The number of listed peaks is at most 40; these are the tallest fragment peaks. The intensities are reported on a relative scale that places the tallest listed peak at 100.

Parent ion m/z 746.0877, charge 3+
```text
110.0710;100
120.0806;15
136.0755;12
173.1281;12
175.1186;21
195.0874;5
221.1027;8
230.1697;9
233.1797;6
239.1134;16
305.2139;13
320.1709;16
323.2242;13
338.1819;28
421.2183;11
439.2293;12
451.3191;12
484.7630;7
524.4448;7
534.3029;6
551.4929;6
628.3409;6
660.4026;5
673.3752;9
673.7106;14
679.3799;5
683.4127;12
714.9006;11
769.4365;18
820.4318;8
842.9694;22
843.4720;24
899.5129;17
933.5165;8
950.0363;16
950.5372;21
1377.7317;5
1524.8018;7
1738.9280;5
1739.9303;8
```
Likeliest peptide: SLHTLFGDK(tmtpro)LC(cam)TVATLR (confidence 99%)
PTMs: a TMTpro tag on K9 and carbamidomethylation on C11 | Molecular formula: C93[13C]7H167N25[15N]2O28S | Calculated monoisotopic mass: 2235.2370 Da | Precursor error: +1.9 ppm | Bond coverage: 10 of 16 | Precursor neutral mass: 2235.241 Da | Stretches of unproven order: S1-L2, G7-D8, T12-L16
Annotation:
m/z 110.0710: H immonium
m/z 338.1819: b(3)
m/z 843.4720: y(12)++ isotope
m/z 842.9694: y(12)++
m/z 950.5372: y(14)++ isotope
m/z 175.1186: y(1)
m/z 769.4365: y(11)++
m/z 899.5129: y(13)++
m/z 320.1709: b(3)-H2O
m/z 950.0363: y(14)++
m/z 239.1134: internal HT
m/z 120.0806: F immonium
m/z 305.2139: tag ion
m/z 173.1281: a(2)
m/z 683.4127: y(9)++
m/z 439.2293: b(4)
m/z 421.2183: b(4)-H2O
m/z 221.1027: internal HT-H2O
m/z 933.5165: y(8)
m/z 820.4318: y(7)
m/z 534.3029: b(5)-H2O
m/z 679.3799: y(15)+++
m/z 660.4026: y(6)

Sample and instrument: Sample from Homo sapiens. Proteolysis: trypsin. Instrument used: Orbitrap Exploris 480. Fragmentation used: HCD.